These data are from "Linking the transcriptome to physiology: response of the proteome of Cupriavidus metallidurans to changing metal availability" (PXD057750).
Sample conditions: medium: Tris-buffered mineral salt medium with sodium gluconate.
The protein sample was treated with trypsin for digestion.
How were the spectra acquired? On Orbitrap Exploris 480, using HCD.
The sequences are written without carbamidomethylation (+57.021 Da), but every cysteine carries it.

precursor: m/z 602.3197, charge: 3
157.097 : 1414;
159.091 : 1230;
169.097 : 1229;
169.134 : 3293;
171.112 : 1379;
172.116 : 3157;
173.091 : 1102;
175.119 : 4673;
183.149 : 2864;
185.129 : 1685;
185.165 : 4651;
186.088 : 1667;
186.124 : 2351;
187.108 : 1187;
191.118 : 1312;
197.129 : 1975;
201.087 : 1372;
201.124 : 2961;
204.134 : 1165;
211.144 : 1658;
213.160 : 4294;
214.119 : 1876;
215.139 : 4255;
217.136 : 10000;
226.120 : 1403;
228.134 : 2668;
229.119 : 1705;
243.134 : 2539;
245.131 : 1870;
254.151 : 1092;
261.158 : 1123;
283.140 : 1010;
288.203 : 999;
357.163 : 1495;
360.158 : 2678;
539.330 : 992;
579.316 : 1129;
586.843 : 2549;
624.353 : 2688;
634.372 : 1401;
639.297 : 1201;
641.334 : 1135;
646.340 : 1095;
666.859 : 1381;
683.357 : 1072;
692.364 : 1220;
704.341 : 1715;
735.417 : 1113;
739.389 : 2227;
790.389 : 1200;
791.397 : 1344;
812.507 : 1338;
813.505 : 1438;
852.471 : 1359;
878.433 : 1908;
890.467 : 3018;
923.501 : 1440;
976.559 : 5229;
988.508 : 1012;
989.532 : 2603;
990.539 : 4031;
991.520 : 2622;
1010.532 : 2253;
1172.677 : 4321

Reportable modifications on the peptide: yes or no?
Nope.

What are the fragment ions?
{"y1 +R": 175.119, "y5": 634.372, "y6 +T": 735.417, "y9 +GAL": 976.559, "y11 +PV": 1172.677, "y11 2+": 586.843, "y12 2+ +C": 666.859, "b2 +MI": 245.131, "b3 +D": 360.158, "a2": 217.136, "int VGA": 228.134, "int PVG": 254.151}

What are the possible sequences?
MIDLCPVGALTSKPFR
Probability correct: 0.99